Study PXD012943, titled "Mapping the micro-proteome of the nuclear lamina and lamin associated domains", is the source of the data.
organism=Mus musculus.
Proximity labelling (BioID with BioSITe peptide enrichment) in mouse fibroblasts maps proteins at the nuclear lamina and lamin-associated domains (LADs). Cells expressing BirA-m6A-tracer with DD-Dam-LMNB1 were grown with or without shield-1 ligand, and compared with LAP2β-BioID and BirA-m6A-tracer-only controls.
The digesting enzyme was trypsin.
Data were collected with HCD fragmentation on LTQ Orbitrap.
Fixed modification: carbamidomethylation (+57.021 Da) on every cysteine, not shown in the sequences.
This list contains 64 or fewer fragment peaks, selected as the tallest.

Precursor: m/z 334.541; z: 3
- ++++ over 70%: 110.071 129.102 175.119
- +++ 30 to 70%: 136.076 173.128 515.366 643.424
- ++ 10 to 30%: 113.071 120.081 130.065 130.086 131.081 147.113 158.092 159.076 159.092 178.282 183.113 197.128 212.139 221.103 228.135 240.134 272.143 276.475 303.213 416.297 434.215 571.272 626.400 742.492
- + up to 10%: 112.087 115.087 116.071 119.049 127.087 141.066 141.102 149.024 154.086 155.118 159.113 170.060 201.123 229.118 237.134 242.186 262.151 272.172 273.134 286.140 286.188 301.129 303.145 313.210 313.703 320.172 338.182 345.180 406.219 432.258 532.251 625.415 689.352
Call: TGTVQVLKR (99%)
Calculated monoisotopic mass: 1000.6029 Da; Matched intensity: 29%
Peak assignments: 175.119: y1 | 303.213: y2 | 416.297: y3 | 515.366: y4 | 643.424: y5 | 742.492: y6 | 159.076: b2 | 158.092: y1-NH3 | 286.188: y2-NH3 | 626.400: y5-NH3 | 313.703: y5-NH3(2+) | 141.066: b2-H2O | 131.081: a2 | 112.087: imm. R-NH3